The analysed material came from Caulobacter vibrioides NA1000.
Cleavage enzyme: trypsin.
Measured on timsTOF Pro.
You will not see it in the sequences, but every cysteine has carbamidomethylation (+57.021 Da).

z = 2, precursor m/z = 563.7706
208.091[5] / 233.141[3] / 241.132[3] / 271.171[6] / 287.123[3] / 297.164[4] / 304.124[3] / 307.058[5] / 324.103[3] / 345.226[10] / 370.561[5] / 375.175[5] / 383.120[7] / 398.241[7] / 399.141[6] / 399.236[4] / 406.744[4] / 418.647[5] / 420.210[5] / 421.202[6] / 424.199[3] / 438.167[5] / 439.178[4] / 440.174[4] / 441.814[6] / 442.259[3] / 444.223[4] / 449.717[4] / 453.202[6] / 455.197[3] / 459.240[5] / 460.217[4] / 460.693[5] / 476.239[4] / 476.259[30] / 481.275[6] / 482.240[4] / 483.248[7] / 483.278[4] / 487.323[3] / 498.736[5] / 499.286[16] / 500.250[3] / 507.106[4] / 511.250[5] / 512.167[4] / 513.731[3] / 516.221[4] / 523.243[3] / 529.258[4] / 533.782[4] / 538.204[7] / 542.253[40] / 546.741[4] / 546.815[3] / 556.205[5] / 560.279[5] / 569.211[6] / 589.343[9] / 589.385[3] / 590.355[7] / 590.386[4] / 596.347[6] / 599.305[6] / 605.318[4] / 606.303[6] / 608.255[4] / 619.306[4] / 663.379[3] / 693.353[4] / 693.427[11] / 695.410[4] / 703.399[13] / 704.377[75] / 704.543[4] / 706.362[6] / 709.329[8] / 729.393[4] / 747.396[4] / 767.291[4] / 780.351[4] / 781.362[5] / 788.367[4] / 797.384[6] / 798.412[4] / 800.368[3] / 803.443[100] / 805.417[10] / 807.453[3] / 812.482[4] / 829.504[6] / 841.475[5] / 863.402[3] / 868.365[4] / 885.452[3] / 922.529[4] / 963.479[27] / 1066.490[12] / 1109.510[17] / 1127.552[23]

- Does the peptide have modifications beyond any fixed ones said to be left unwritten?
  Nope.

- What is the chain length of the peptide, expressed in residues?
  The peptide has 9 residues.

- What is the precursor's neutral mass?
  The neutral mass is 1125.527 Da, from (m/z − 1.00728) × 2.

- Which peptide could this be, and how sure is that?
  YCVDIMAVR
Match probability: 99%
Not ruled out: none found

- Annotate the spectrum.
  324.10: b2, 345.23: y3, 459.24: y4-NH3, 476.26: y4, 482.24: y8²⁺, 538.20: b4, 589.34: y5, 704.38: y6, 803.44: y7, 963.48: y8